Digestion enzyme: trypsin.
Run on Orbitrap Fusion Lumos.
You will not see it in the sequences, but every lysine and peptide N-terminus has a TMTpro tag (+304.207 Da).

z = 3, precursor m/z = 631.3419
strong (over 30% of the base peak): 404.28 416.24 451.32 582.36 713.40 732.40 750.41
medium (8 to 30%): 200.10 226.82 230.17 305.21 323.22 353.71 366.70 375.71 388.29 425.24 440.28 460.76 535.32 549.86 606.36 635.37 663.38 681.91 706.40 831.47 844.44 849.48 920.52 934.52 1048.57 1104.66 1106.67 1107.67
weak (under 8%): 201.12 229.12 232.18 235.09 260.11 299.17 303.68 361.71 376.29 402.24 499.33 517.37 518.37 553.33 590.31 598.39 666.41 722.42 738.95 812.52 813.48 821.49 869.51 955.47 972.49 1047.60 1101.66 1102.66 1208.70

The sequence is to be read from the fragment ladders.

The 3+ precursor ion, m/z 631.3419, has neutral mass 1891.004 Da.

With water plus a proton (19.018) as the starting point, the y ladder from the C-terminus reads:
y1 451.32: +432.30 = K(+304.21)
y2 582.36: +131.04 = M
y3 713.40: +131.04 = M
y4 844.44: +131.04 = M
y5 972.49: +128.05 = Q
Taking the last y ion from MH+ leaves 919.52 = a gap, left open

For the b series, read from the N-terminus and start from a proton (1.007):
b1 404.28: +403.27 = V with the terminal +304.21
b2 535.32: +131.04 = M
b3 606.36: +71.04 = A
b4 663.38: +57.02 = G
b5 750.41: +87.03 = S
b6 849.48: +99.07 = V
b7 920.52: +71.04 = A
b8 1048.57: +128.05 = Q

With a calculated mass of 1891.005 Da, VMAGSVAQMMMK is the matched peptide.

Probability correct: 0.99
Peak assignments: 200.10 -> int. AQ, 260.11 -> int. QM, 299.17 -> int. VAQ, 305.21 -> cleaved tag, 376.29 -> a1, 404.28 -> b1, 451.32 -> y1, 535.32 -> b2, 582.36 -> y2, 606.36 -> b3, 663.38 -> b4, 713.40 -> y3, 722.42 -> a5, 732.40 -> b5-H2O, 750.41 -> b5, 821.49 -> a6, 831.47 -> b6-H2O, 844.44 -> y4, 849.48 -> b6, 920.52 -> b7, 955.47 -> y5-NH3, 972.49 -> y5, 1048.57 -> b8